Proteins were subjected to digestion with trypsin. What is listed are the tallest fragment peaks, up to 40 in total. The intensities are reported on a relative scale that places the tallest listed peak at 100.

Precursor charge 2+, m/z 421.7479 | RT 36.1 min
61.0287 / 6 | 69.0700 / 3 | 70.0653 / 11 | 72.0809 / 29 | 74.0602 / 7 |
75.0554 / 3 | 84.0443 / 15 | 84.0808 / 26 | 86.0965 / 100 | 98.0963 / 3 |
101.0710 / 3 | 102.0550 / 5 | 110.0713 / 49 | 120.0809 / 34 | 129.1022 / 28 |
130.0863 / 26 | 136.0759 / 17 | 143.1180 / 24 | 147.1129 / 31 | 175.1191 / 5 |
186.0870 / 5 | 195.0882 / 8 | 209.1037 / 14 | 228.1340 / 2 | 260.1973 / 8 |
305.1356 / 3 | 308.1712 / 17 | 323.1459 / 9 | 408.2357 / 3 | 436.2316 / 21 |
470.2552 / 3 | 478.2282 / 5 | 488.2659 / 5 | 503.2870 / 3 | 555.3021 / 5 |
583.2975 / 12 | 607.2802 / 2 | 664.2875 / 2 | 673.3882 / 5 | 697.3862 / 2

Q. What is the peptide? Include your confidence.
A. HGQLFIK
Posterior probability: 95%
Competing matches: none close

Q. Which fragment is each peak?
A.
147.11  y1
260.20  y2
195.09  b2
323.15  b3
436.23  b4
583.30  b5
129.10  y1-H2O
130.09  y1-NH3
305.14  b3-H2O
408.24  a4
555.30  a5
186.09  internal-GQ
84.04  Q-NH3 immonium
84.08  K-NH3 immonium
86.10  L/I immonium
101.07  Q immonium
110.07  H immonium
120.08  F immonium

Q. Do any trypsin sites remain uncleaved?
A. There are none.

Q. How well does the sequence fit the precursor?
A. +0.3 ppm, based on a calculated m/z of 421.7478.

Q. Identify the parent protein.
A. DUF874 family protein (HPKE_03110, A0A7G1HNC6, Helicobacter pylori), residues 253 to 259; number of other genes with the same peptide: 21.